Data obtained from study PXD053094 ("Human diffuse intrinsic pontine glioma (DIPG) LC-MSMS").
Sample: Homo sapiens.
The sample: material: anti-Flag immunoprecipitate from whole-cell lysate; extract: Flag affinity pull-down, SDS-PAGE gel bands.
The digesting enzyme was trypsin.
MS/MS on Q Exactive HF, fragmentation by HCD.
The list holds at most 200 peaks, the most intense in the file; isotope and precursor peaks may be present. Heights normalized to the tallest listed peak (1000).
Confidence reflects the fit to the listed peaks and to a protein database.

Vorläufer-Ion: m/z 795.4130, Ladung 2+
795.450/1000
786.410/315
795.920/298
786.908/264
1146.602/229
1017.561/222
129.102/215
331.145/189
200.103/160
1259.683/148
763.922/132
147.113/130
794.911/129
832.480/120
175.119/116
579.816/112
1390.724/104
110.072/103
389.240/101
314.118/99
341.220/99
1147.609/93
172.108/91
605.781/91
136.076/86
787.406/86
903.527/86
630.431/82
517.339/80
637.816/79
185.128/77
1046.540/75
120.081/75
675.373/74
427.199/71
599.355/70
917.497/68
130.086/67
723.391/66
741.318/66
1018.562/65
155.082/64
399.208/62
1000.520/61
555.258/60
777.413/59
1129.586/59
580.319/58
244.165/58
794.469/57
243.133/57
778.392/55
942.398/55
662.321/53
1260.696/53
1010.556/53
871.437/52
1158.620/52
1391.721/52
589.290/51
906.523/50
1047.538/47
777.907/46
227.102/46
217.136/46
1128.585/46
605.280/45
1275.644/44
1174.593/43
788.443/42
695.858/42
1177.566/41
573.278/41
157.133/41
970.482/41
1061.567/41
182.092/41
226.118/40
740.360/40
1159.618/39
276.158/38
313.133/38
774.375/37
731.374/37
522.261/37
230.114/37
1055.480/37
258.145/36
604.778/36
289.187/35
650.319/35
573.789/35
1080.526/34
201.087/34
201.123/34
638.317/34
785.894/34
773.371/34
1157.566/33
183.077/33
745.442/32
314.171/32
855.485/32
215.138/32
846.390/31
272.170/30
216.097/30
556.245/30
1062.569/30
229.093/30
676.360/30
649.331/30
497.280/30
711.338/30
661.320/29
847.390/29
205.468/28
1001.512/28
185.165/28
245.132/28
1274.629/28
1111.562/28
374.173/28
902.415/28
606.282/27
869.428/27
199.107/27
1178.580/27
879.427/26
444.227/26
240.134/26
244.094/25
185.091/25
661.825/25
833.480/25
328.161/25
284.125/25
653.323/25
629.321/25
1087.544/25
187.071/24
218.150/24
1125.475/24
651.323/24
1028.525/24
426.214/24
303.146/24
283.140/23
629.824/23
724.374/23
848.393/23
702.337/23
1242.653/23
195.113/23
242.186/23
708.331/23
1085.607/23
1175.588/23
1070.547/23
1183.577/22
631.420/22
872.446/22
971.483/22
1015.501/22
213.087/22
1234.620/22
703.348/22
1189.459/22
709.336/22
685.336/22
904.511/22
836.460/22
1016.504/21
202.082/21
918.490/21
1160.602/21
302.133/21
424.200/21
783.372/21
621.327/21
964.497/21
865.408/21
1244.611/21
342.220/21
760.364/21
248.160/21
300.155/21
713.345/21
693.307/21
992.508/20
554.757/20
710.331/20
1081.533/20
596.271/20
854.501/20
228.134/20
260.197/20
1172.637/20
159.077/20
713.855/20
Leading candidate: QAMLENASDIKLEK
Certainty: near certain
Modifications: none
Formula: C67H116N18O24S
Calculated mass: 1588.8131 Da
Error: -1.0 ppm
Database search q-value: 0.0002
Taxon: Homo sapiens
Annotation: 147.113: y1, 276.158: y2, 389.240: y3, 517.339: y4, 745.442: y6, 832.480: y7, 903.527: y8, 1017.561: y9, 1146.602: y10, 1259.683: y11, 1390.724: y12, 695.858: y12++, 731.374: y13++, 200.103: b2, 331.145: b3, 444.227: b4, 573.278: b5, 129.102: y1-H2O, 130.086: y1-NH3, 258.145: y2-H2O, 1000.520: y9-NH3, 1128.585: y10-H2O, 1129.586: y10-NH3, 1242.653: y11-NH3, 182.092: b2-H2O, 183.077: b2-NH3, 313.133: b3-H2O, 314.118: b3-NH3, 426.214: b4-H2O, 427.199: b4-NH3, 555.258: b5-H2O, 556.245: b5-NH3, 741.318: b7-NH3, 942.398: b9-H2O, 1055.480: b10-H2O, 1183.577: b11-H2O, 649.331: b12-NH3++, 713.345: b13-H2O++, 172.108: a2, 303.146: a3, 786.410: parent-H2O++, 159.077: AS internal, 215.138: LE-CO internal, 216.097: EN-CO internal, 217.136: ML-CO internal, 242.186: IK internal, 243.133: LE internal, 244.094: EN internal, 245.132: ML internal, 374.173: MLE internal, 786.908: parent-H2O++ M+1, 787.406: parent-H2O++ M+2, 833.480: y7 M+1, 1018.562: y9 M+1, 1147.609: y10 M+1, 1260.696: y11 M+1, 1391.721: y12 M+1